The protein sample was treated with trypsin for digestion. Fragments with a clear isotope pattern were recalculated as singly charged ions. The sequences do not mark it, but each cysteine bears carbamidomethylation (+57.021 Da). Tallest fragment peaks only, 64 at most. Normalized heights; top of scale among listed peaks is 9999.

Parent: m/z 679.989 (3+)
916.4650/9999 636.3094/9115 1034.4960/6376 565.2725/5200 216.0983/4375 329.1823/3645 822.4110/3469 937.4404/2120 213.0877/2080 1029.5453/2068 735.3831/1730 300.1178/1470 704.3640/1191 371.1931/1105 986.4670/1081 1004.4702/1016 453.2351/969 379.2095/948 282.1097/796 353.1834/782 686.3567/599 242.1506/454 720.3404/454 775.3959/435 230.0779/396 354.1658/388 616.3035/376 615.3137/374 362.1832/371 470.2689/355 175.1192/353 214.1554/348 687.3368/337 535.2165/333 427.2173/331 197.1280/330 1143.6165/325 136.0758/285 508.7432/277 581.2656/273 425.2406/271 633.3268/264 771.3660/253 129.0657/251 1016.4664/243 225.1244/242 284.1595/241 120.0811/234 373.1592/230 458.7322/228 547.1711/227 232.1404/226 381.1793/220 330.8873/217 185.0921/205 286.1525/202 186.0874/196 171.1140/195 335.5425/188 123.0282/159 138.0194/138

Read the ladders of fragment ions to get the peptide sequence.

For the precursor at m/z 679.989 in charge state 3+, the neutral mass is 2036.945 Da.

Beginning at water plus a proton (19.018), read the y ions from the C-terminus:
y1 175.1192: +156.1014 = R
y2 232.1404: +57.0212 = G
y3 379.2095: +147.0691 = F
y? 565.2725: +186.0630 = perhaps W, or A + D, or E + G (order unknown)
y? 636.3094: +71.0369 = A
y? 735.3831: +99.0737 = V
y? 822.4110: +87.0279 = S
y? 937.4404: +115.0294 = D
y? 1034.4960: +97.0556 = P
Interval from the last y ion to the full peptide (MH+): 1003.46 = a gap (residues unknown)

b series read N-terminus first; origin at a proton (1.007):
b2 242.1506: +241.1433 = perhaps L/I + Q (order unknown)
b3 371.1931: +129.0425 = E
b4 470.2689: +99.0758 = V
b5 633.3268: +163.0579 = Y
b6 704.3640: +71.0372 = A
b7 775.3959: +71.0319 = A
b? 1004.4702: +229.0743 = perhaps D + N (order unknown)

These singly charged ions give only part of the sequence: <gap 241.1433>EVYAA<gap 229.0743>PDSVA<gap 186.0630>FGR.

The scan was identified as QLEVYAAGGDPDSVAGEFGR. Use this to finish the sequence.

241.1433 = QL (calculated 241.143)
229.0743 = GGD (calculated 229.070)
186.0630 = GE (calculated 186.064)
Calculated mass 2036.944 Da; observed 2036.945 Da.

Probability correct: 0.99
Assigned peaks: 636.3094 [y6], 1034.4960 [y10], 565.2725 [y5], 822.4110 [y8], 937.4404 [y9], 213.0877 [int. DP], 735.3831 [y7], 300.1178 [int. PDS], 704.3640 [b6], 371.1931 [b3], 986.4670 [b10-H2O], 1004.4702 [b10], 453.2351 [b4-NH3], 379.2095 [y3], 282.1097 [int. PDS-H2O], 353.1834 [b3-H2O], 686.3567 [b6-H2O], 242.1506 [b2], 775.3959 [b7], 230.0779 [int. GGD], 354.1658 [b3-NH3], 616.3035 [b5-NH3], 615.3137 [b5-H2O], 362.1832 [y3-NH3], 470.2689 [b4], 175.1192 [y1], 214.1554 [a2], 687.3368 [b6-NH3], 136.0758 [immonium Y], 508.7432 [y10-H2O²⁺], 633.3268 [b5], 129.0657 [int. AG], 225.1244 [b2-NH3], 120.0811 [immonium F], 232.1404 [y2], 185.0921 [int. DP-CO], 186.0874 [int. AGG], 171.1140 [int. VA]